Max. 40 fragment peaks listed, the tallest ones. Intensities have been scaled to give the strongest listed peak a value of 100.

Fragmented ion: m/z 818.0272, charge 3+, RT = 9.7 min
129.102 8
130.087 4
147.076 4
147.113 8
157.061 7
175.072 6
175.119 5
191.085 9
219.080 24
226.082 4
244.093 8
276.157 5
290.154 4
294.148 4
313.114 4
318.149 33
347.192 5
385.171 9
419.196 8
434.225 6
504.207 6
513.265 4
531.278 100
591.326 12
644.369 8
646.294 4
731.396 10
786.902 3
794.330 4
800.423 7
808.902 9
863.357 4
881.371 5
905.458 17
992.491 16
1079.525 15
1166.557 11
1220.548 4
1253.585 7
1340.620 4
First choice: M(ox)AVTSSSGGSSGSSSSSSSSSIPSAEK - 99%
PTMs: oxidation on M1
Bond coverage: 18 of 26
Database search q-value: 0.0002
Order not fixed by the main ion series: M1-A2, S5-G9, S11-S13
Assignments: 129.102 -> y1-18, 130.087 -> y1-17, 147.076 -> internal SS-28, 147.113 -> y1, 157.061 -> internal SS-18, 175.072 -> internal SS, 191.085 -> a2, 219.080 -> b2, 276.157 -> y2, 290.154 -> a3, 318.149 -> b3, 347.192 -> y3, 385.171 -> internal PSAE, 419.196 -> b4, 434.225 -> y4, 513.265 -> y5-18, 531.278 -> y5, 644.369 -> y6, 731.396 -> y7, 794.330 -> b9, 800.423 -> y8-18, 863.357 -> b10-18, 881.371 -> b10, 905.458 -> y9, 992.491 -> y10, 1079.525 -> y11, 1166.557 -> y12, 1253.585 -> y13, 1340.620 -> y14

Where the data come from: Sample conditions: strain: H9c2. The protein sample was treated with trypsin for digestion. Peptide fragmentation: HCD.